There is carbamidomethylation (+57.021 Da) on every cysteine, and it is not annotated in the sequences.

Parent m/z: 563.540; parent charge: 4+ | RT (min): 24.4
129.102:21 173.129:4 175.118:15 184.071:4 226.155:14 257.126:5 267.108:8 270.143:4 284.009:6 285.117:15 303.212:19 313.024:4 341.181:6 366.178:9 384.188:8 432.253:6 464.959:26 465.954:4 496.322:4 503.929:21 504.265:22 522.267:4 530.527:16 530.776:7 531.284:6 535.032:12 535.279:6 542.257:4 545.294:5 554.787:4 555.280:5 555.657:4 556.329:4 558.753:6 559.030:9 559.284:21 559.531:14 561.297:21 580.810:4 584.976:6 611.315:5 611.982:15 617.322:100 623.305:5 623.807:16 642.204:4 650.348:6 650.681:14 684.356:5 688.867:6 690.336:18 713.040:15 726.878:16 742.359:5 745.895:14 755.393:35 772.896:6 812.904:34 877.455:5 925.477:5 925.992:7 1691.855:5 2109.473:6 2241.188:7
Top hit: GGSTVPKDGPVRPQNAEEEKR
Confidence: very high, 99%
Share of listed intensity explained: 67%
Bonds covered: 14 of 20
From protein: Zinc transporter SLC39A7 (SLC39A7, Q92504)
Location: 291-311
Species: Homo sapiens
Observed mass: 2250.131 Da
Order not fixed by the main ion series: S3-T4, P10-Q14
Marked peaks: 175.118 y1+ | 184.071 b3-H2O+ | 226.155 int(PK) | 285.117 b4-H2O+ | 303.212 y2+ | 341.181 int(PKD) | 384.188 b5-H2O+ | 432.253 y3+ | 503.929 y13+++ | 504.265 y13+++ iso1 | 535.032 y19++++ | 535.279 y19++++ iso1 | 542.257 y9-NH3++ | 559.030 p-H2O++++ | 559.284 p-NH3++++ | 559.531 p-NH3++++ iso1 | 561.297 y4+ | 584.976 y15+++ | 617.322 y16+++ | 650.348 y17+++ | 650.681 y17+++ iso1 | 688.867 b14++ | 690.336 y5+ | 713.040 y19+++ | 726.878 y12++ | 742.359 b8+ | 745.895 b15++ | 755.393 y13++ | 772.896 b16-NH3++ | 812.904 y14++ | 925.477 y16++

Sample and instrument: The specimen is from Homo sapiens. Peptides were produced with trypsin as the protease. Ion dissociation was performed by HCD.